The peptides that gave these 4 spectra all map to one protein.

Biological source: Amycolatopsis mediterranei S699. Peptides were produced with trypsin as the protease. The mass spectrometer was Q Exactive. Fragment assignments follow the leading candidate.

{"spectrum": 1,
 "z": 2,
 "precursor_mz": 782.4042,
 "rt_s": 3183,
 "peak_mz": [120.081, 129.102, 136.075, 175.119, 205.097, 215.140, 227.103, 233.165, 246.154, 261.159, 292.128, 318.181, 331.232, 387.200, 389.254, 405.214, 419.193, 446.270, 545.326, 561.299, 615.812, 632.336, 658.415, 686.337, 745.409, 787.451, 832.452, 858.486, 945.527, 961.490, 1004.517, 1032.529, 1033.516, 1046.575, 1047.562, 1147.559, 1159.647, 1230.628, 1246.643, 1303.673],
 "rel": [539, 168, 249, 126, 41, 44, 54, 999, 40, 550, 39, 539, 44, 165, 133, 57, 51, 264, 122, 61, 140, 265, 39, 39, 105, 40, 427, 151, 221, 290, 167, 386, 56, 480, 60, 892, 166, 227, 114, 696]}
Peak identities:
- 233.165: a(2)
- 1147.559: y(11)
- 261.159: b(2)
- 120.081: F immonium
- 318.181: b(3)
- 832.452: y(8)
- 1032.529: y(10)
- 961.490: y(9)
- 632.336: y(6)
- 446.270: y(4)
- 175.119: y(1)
- 561.299: y(5)
- 419.193: int FGVD
- 205.097: int FG
- 246.154: y(2)
What it could be:
* LFGVDAESLADSIAR (very high)
Likely also present: LFGSITSAEIVDAIK (2+), giving y(3) 331.232, b(4) 405.214, y(5) 545.326, y(6) 658.415, y(7) 787.451, y(8) 858.486, y(9) 945.527, y(10) 1046.575

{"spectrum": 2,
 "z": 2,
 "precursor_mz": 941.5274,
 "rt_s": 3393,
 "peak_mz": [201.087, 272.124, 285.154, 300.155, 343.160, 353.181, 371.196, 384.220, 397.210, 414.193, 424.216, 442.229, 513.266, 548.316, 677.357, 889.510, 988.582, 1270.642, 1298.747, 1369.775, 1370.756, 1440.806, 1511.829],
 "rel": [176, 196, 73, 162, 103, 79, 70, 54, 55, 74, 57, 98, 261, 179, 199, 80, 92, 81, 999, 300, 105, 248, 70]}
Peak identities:
- 1298.747: y(11)
- 1369.775: y(12)
- 513.266: b(6)
- 1440.806: y(13)
- 677.357: y(5)
- 548.316: y(4)
- 201.087: b(2)
- 300.155: b(3)
- 442.229: b(5)
- 988.582: y(8)
- 889.510: y(7)
- 353.181: b(4)-H2O
- 285.154: int AAAA
- 371.196: b(4)
- 1511.829: y(14)
- 424.216: b(5)-H2O
What it could be:
* EAVAAAAPNVVLVEPYLR (very high)

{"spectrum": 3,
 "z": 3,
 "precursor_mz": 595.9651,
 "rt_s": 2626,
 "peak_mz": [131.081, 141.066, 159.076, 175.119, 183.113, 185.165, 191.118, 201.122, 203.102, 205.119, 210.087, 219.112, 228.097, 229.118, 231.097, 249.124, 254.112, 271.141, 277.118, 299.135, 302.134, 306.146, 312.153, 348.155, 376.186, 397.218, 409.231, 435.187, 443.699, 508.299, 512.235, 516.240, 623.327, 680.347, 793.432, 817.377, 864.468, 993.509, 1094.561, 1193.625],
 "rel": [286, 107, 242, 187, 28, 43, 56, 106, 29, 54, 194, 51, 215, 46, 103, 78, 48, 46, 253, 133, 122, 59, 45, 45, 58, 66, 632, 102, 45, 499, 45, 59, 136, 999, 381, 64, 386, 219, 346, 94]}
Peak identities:
- 680.347: y(6)
- 409.231: y(3)
- 508.299: y(4)
- 864.468: y(8)
- 793.432: y(7)
- 1094.561: y(10)
- 131.081: a(2)
- 277.118: int FE
- 159.076: b(2)
- 993.509: y(9)
- 228.097: b(3)-H2O
- 175.119: y(1)
- 623.327: y(5)
- 299.135: b(4)-H2O
- 302.134: int TEA
- 141.066: b(2)-H2O
- 201.122: int VT
- 231.097: int TE
- 435.187: int SAFE
- 1193.625: y(11)
- 249.124: int FE-CO
- 397.218: y(7) 2+
- 306.146: int SAF
- 376.186: int FEV
- 191.118: int AF-CO
- 205.119: y(3) 2+
- 219.112: int AF
- 229.118: int EV
- 348.155: int AFE
- 312.153: int DVP
- 203.102: int TE-CO
- 183.113: int VT-H2O
What it could be:
* GTSAFEVTEALGDVPHR (very high)

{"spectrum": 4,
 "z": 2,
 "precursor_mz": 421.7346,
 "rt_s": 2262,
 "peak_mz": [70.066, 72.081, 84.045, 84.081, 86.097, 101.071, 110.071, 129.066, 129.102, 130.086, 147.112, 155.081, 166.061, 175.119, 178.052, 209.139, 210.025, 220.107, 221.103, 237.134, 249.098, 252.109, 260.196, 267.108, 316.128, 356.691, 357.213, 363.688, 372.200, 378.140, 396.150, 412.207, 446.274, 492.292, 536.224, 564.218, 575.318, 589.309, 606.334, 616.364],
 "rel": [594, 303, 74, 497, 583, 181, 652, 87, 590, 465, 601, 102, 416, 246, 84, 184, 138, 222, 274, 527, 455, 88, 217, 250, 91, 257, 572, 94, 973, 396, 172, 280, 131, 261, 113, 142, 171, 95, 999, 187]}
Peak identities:
- 606.334: y(5)
- 372.200: y(6) 2+
- 110.071: H immonium
- 86.097: L/I immonium
- 237.134: b(2)
- 72.081: V immonium
- 492.292: y(4)
- 175.119: y(1)
- 209.139: a(2)
- 589.309: y(5)-NH3
- 363.688: y(6)-NH3 2+
What it could be:
* VHNFGIR (very high)

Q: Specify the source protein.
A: Transketolase (RAM_03330, A0A9R0NR95).

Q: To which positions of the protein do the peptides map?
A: VHNFGIR (51-57), EAVAAAAPNVVLVEPYLR (228-245), GTSAFEVTEALGDVPHR (246-262), LFGVDAESLADSIAR (286-300).

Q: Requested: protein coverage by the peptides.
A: 57/303 residues (19%).